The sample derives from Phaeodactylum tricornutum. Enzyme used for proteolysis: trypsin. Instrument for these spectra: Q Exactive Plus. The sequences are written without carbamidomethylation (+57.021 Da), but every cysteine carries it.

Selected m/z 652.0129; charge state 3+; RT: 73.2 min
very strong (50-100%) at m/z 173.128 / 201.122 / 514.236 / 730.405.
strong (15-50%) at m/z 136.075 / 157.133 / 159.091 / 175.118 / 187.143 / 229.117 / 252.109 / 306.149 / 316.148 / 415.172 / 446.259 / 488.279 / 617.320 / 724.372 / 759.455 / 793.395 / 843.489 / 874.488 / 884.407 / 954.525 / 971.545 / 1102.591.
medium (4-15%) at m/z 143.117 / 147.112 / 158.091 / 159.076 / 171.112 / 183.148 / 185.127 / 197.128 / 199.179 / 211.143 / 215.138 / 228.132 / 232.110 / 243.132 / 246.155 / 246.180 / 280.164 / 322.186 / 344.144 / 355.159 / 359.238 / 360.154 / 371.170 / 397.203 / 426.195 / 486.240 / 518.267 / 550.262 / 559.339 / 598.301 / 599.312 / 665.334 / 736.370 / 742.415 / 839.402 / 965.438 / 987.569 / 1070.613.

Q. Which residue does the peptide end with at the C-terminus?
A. Arginine, written R.

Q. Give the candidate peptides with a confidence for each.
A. HNYVPLCVQLLEELAR
Confidence in the match: 99%
Lower-ranked matches: n/a

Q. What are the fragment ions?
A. 175.118 is y1 | 246.155 is y2 | 359.238 is y3 | 488.279 is y4 | 617.320 is y5 | 730.405 is y6 | 843.489 is y7 | 971.545 is y8 | 1070.613 is y9 | 252.109 is b2 | 415.172 is b3 | 514.236 is b4 | 306.149 is b5 2+ | 724.372 is b6 | 884.407 is b7 | 158.091 is y1-NH3 | 599.312 is y5-H2O | 954.525 is y8-NH3 | 486.240 is a4 | 157.133 is int. LA-CO | 183.148 is int. PL-CO | 185.127 is int. LA | 197.128 is int. VP | 211.143 is int. PL | 215.138 is int. LE-CO | 228.132 is int. VQ | 243.132 is int. LE | 371.170 is int. PLC | 598.301 is int. PLCVQ | 136.075 is Y immonium
Probable second peptide in the scan: SLDLDSIIAEVK, 2+, precursor 651.86. Ions: 147.112 is y1 | 201.122 is b2 | 246.180 is y2 | 316.148 is b3 | 446.259 is y4 | 559.339 is y5 | 759.455 is y7 | 874.488 is y8 | 987.569 is y9 | 1102.591 is y10